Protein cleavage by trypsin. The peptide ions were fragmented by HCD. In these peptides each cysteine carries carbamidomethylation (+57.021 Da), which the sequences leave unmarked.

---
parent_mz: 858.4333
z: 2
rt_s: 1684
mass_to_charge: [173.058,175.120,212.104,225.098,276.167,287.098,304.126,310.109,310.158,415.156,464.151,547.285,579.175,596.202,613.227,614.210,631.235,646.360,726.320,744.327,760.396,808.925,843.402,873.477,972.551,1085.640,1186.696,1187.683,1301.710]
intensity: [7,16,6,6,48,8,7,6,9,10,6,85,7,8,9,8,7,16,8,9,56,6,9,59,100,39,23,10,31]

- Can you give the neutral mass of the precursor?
  Neutral mass = 2 × (m/z − 1.00728) = 1714.852 Da.

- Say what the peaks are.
  175.120: y1
547.285: y5
646.360: y6
760.396: y7
873.477: y8
972.551: y9
1085.640: y10
1186.696: y11
1301.710: y12
173.058: b2
287.098: b3
415.156: b4
631.235: b6
744.327: b7
613.227: b6-H2O
614.210: b6-NH3
726.320: b7-H2O

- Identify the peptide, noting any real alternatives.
  DGNQDTIVINVPSTSR
Confidence: high
Alternative assignments: none found

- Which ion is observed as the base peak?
  The peak at m/z 972.551 is y9: the last 9 residues (VINVPSTSR), charge 1+.

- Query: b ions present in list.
  b2, b3, b4, b6 and b7.

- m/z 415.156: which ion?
  The m/z 415.156 peak is b4, meaning the first 4 residues (DGNQ), charge 1+.

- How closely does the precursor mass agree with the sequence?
  Compared with the calculated m/z (858.4316), the error amounts to +2.0 ppm.